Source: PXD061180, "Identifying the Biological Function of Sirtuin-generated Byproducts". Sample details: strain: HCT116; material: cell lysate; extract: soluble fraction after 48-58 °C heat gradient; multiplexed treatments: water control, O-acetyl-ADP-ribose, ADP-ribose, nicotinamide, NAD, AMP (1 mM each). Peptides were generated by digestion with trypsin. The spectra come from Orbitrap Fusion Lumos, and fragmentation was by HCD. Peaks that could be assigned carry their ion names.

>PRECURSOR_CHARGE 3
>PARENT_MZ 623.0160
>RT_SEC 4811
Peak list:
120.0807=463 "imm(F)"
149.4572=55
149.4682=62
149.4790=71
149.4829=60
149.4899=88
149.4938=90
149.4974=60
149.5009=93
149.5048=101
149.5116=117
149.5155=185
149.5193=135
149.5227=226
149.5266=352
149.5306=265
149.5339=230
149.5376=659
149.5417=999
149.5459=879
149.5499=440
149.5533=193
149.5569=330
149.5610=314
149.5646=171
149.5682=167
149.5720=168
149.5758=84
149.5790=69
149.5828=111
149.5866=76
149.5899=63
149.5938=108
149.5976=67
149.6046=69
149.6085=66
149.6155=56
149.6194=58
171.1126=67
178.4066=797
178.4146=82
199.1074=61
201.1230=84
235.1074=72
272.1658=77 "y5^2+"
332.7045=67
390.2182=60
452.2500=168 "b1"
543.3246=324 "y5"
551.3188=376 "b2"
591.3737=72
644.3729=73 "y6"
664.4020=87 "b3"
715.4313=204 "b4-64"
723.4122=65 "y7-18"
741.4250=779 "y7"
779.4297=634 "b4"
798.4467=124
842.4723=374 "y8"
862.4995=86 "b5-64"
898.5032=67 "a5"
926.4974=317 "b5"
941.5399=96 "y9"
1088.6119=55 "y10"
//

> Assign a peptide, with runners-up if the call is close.
(+304.21)-M(+15.99)VLDFVTPTPLGTR
Probability correct: 99%

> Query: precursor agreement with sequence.
The error is +0.9 ppm relative to the theoretical m/z of 623.0155.